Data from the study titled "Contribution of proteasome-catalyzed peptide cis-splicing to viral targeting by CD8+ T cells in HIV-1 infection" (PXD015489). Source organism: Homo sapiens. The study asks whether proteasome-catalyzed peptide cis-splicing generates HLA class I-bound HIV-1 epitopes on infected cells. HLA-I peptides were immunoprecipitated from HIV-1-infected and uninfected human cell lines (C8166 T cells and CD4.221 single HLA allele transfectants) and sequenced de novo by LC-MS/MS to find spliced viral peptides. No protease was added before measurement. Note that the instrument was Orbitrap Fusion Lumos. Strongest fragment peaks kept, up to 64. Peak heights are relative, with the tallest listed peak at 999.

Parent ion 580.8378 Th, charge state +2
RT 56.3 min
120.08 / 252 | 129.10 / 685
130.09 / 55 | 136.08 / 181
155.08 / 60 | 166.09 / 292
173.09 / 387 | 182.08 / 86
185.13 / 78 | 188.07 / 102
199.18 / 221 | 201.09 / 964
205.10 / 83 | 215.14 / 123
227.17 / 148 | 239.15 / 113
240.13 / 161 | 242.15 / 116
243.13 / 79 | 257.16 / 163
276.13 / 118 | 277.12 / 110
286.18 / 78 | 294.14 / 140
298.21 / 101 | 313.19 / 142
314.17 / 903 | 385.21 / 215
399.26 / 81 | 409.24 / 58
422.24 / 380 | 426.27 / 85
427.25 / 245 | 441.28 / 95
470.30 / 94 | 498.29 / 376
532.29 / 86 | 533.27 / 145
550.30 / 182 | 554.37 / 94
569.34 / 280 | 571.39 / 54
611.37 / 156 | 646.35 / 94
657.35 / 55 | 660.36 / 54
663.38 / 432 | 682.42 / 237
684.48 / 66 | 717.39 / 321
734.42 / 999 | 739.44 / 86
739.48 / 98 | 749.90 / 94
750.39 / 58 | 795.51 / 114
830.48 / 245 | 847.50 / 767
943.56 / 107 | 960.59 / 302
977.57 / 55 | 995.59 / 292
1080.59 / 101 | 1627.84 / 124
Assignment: AEILALQKQF (confidence 99%)
Molecular formula: C54H89N13O15
Error: +0.8 ppm
Bonds covered: 8 of 9
Labelled peaks: 120.08 is imm. F | 166.09 is y(1) | 173.09 is a(2) | 185.13 is int(LA) | 199.18 is int(IL-CO) | 201.09 is b(2) | 215.14 is int(EI-CO) | 227.17 is int(IL) | 242.15 is int(LQ) | 243.13 is int(EI) | 257.16 is int(QK) | 276.13 is y(2)-H2O | 277.12 is y(2)-NH3 | 286.18 is a(3) | 294.14 is y(2) | 298.21 is int(ILA) | 313.19 is int(ALQ) | 314.17 is b(3) | 399.26 is a(4) | 409.24 is b(4)-H2O | 422.24 is y(3) | 426.27 is int(LALQ) | 427.25 is b(4) | 441.28 is int(ALQK) | 470.30 is a(5) | 498.29 is b(5) | 532.29 is y(4)-H2O | 533.27 is y(4)-NH3 | 550.30 is y(4) | 611.37 is b(6) | 646.35 is y(5)-NH3 | 663.38 is y(5) | 717.39 is y(6)-NH3 | 734.42 is y(6) | 739.44 is b(7) | 830.48 is y(7)-NH3 | 847.50 is y(7) | 943.56 is y(8)-NH3 | 960.59 is y(8) | 977.57 is b(9)-H2O | 995.59 is b(9)